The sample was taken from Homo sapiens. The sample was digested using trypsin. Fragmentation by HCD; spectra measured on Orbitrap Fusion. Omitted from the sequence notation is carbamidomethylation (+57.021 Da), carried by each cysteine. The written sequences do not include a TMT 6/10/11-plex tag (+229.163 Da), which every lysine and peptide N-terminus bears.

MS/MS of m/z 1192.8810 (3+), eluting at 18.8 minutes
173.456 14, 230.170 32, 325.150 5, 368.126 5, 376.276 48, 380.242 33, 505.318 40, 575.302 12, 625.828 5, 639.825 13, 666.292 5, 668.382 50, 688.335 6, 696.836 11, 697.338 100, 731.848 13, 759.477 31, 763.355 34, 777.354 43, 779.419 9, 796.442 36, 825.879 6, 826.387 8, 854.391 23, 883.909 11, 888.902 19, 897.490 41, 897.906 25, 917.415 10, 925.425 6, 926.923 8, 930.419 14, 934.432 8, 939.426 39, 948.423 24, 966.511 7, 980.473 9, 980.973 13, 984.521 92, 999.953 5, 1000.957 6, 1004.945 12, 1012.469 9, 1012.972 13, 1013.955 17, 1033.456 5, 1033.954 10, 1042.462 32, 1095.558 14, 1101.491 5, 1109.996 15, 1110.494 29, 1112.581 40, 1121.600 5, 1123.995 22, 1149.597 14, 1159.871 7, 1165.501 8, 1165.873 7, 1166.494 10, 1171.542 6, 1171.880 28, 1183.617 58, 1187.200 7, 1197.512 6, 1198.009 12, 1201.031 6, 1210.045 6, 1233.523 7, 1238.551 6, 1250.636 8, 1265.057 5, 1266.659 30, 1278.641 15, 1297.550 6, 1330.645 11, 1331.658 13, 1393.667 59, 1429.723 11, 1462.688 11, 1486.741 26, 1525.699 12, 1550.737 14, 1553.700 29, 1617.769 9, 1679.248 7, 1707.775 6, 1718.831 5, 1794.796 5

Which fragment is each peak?
b8++ = 697.338, y6 = 984.521, b8 = 1393.667, y8 = 1183.617, y3 = 668.382, y1 = 376.276, b9++ = 777.354, y5 = 897.490, y2 = 505.318, y7 = 1112.581, b13-H2O++ = 939.426, y4 = 796.442, b3++ = 380.242, intact tag = 230.170, b15++ = 1042.462, b3 = 759.477, y9-CH4SO = 1266.659, b9 = 1553.700, y11-CH4SO = 1486.741, b12++ = 897.906, b13++ = 948.423, b11++ = 854.391, b16++ = 1123.995, b12-H2O++ = 888.902, b14++ = 1013.955, b7 = 1278.641, y11 = 1550.737, b6 = 1149.597, y7-NH3 = 1095.558, b7++ = 639.825, y16-CH4SO++ isotope = 980.973, y16++ isotope = 1012.972, y9 isotope = 1331.658, a9 = 1525.699, b6++ = 575.302, b17++ isotope = 1198.009, b14-H2O++ = 1004.945, y9 = 1330.645, y10-CH4SO = 1429.723, b15-NH3++ = 1033.954, y4-NH3 = 779.419, y16-CH4SO++ = 980.473, y12-CH4SO = 1617.769, y16++ = 1012.469, y14-NH3++ = 926.923, b10++ isotope = 826.387, y6-H2O = 966.511, parent-NH3+++ = 1187.200, b17++ = 1197.512, parent-CH4SO+++ = 1171.542, b11 = 1707.775, b8-H2O++ = 688.335, b10++ = 825.879, b12 = 1794.796, b15-H2O++ = 1033.456, int GYM(ox) = 368.126, a6 = 1121.600, y13-CH4SO = 1718.831

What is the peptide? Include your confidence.
#1 GKDTCEEDCPGSTMGYM(ox)AQSTQYEK (99%)

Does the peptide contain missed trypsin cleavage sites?
Total missed: 1 (after K2).

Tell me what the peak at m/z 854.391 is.
The peak at m/z 854.391 is b11++: the first 11 residues (GKDTCEEDCPG), charge 2+.

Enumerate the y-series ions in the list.
y1, y2, y3, y4, y5, y6, y7, y8, y9, y11 and y16.

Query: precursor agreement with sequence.
The error is +2.2 ppm relative to the theoretical m/z of 1192.8784.